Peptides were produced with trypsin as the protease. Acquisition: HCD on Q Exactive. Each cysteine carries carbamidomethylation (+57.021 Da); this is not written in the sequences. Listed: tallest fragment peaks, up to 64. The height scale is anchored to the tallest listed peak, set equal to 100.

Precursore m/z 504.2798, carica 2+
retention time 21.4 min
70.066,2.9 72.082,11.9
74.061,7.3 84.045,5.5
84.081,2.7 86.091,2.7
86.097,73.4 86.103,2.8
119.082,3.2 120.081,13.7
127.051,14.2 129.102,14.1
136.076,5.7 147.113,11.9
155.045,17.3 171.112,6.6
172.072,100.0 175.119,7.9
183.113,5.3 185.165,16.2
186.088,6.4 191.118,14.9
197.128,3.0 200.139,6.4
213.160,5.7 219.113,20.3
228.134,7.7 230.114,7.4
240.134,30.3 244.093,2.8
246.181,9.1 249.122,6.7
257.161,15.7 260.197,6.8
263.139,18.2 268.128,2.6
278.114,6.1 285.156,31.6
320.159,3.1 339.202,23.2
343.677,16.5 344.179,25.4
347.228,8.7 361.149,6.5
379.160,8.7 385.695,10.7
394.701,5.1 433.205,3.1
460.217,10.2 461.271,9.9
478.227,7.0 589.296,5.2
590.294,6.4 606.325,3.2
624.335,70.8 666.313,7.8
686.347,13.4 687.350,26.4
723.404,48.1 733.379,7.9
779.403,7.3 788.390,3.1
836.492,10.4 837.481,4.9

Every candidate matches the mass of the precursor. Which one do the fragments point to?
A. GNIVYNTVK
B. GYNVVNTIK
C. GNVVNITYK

A, GNIVYNTVK. Ion matches (b and y): 9 for A, 2 for B and 3 for C.

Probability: 99%
Peaks accounted for: 172.07 -> b_2 | 86.10 -> imm. L/I | 624.34 -> y_5 | 723.40 -> y_6 | 285.16 -> b_3 | 263.14 -> internal VY | 155.05 -> b_2-NH3 | 185.17 -> internal IV-CO | 257.16 -> a_3 | 129.10 -> y_1-H2O | 72.08 -> imm. V | 147.11 -> y_1 | 836.49 -> y_7 | 461.27 -> y_4 | 246.18 -> y_2 | 347.23 -> y_3 | 379.16 -> internal YNT | 228.13 -> internal NI | 74.06 -> imm. T | 478.23 -> internal VYNT | 361.15 -> internal YNT-H2O | 200.14 -> internal NI-CO | 278.11 -> internal YN | 213.16 -> internal IV | 136.08 -> imm. Y | 606.33 -> y_5-H2O | 84.08 -> imm. K-NH3 | 268.13 -> b_3-NH3